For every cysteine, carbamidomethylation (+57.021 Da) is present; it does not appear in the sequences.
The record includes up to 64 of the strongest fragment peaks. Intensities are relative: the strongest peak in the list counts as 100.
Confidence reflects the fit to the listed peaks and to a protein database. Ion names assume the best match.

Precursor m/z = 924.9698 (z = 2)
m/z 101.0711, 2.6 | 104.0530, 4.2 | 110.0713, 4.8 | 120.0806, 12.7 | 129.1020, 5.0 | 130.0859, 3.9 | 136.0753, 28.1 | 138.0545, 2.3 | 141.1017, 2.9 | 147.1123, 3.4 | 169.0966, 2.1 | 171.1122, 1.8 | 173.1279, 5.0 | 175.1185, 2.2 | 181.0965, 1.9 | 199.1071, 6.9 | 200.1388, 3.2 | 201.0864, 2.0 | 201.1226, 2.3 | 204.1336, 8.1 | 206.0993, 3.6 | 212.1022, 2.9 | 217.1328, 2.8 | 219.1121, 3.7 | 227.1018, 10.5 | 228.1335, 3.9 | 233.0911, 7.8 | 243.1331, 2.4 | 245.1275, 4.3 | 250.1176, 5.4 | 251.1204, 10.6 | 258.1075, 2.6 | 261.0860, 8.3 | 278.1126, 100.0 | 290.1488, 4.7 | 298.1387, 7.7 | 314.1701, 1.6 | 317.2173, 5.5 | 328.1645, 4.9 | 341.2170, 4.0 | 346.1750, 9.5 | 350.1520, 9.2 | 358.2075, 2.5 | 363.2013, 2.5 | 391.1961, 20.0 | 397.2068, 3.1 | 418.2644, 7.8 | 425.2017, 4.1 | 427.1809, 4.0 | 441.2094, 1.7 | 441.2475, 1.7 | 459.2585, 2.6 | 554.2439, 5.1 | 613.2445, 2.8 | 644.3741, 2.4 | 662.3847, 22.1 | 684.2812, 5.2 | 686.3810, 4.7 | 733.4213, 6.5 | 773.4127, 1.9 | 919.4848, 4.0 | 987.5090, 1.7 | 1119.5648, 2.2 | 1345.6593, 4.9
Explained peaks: none
Proposed sequence: not identified
Measured neutral mass: 1847.925 Da

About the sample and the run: Taxonomy: Rattus norvegicus. Sample details: method: nanoLC-MS/MS, data-dependent acquisition, label-free. Digestion was done with trypsin.